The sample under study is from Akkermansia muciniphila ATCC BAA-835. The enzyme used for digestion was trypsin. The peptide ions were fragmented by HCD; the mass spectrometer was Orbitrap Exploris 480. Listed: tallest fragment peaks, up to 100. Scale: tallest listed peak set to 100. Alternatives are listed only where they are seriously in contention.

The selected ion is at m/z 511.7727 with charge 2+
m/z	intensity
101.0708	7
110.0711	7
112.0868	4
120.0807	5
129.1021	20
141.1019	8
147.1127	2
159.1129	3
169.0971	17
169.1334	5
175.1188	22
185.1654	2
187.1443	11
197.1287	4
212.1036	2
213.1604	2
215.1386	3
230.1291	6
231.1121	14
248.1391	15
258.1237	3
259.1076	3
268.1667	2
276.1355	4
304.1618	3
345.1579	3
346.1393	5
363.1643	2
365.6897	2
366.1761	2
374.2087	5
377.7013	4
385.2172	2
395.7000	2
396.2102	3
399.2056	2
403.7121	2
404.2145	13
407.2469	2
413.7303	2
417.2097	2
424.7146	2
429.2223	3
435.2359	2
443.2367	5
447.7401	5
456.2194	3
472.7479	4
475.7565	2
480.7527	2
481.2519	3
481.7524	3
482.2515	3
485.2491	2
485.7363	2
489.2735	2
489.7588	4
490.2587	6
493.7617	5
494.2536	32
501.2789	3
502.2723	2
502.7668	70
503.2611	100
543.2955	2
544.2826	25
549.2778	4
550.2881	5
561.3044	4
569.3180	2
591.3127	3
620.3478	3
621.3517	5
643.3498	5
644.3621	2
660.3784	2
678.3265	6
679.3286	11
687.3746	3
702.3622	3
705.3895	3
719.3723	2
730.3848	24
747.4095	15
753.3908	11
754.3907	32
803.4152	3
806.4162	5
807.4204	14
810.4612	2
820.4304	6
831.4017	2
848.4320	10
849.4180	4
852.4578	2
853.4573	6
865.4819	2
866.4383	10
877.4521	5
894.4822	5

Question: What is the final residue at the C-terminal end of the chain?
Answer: The residue is arginine (R).

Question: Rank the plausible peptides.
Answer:
* QFSVTRER (prob. 99%)

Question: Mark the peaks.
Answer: 503.26 p-NH3++ | 502.77 p-H2O++ | 544.28 y(4)-NH3 | 730.38 y(6)-NH3 | 175.12 y(1) | 747.41 y(6) | 248.14 a(2) | 848.43 b(7) | 101.07 a(1) | 820.43 a(7) | 643.35 y(5)-NH3 | 877.45 y(7)-NH3 | 447.74 y(7)++ | 443.24 y(3)-NH3 | 120.08 imm. F | 374.21 y(6)++ | 894.48 y(7) | 346.14 b(3)-NH3 | 276.14 b(2) | 112.09 imm. R-NH3 | 561.30 y(4) | 304.16 y(2) | 259.11 b(2)-NH3 | 258.12 b(2)-H2O | 702.36 b(6)-NH3 | 345.16 b(3)-H2O | 543.30 y(4)-H2O | 831.40 b(7)-NH3 | 660.38 y(5) | 424.71 b(7)++ | 719.37 b(6) | 365.69 y(6)-NH3++ | 363.16 b(3)

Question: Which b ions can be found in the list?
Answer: b2, b3, b6 and b7.

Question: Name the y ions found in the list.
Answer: y1, y2, y4, y5, y6 and y7.